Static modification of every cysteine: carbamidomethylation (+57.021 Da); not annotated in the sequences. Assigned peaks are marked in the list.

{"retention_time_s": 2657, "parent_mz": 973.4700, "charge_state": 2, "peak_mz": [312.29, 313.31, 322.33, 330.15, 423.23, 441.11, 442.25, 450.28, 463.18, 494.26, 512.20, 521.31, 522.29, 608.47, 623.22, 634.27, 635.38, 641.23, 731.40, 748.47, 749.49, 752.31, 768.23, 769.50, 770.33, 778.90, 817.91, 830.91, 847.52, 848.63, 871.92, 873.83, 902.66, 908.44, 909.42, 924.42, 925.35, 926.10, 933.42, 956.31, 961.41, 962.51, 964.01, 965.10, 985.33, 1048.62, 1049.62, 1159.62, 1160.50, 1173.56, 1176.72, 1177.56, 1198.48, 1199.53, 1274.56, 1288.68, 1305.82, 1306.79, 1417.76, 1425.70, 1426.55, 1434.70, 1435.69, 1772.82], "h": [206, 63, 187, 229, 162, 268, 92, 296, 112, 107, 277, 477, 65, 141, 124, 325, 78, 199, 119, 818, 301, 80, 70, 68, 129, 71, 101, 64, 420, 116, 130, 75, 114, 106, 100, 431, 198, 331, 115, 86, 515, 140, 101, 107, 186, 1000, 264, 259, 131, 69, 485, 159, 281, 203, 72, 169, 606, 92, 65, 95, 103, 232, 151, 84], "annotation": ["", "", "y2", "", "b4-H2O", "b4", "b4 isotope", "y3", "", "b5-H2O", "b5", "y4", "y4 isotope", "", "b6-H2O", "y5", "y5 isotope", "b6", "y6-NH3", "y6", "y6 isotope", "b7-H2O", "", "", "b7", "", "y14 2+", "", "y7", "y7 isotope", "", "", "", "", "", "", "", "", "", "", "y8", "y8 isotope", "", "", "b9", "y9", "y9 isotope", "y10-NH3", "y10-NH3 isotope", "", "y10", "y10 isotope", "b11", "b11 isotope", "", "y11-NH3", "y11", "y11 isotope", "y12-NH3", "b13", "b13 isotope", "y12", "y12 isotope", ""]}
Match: (pyro)-QAEEAEEQSNVNLAKFR (prob. 99%)
Modified residues: cyclisation to pyroglutamate on the N-terminus
Theoretical neutral mass: 1944.9177 Da
Explained intensity: 76%
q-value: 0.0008

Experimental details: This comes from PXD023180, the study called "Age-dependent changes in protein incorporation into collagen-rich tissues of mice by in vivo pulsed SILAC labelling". Organism of origin: Mus musculus. Experimental condition: treatment: pulsed SILAC heavy lysine diet. The peptides result from digestion with trypsin. Fragmentation was done with CID. Expect fragment mass errors of up to 0.5 m/z.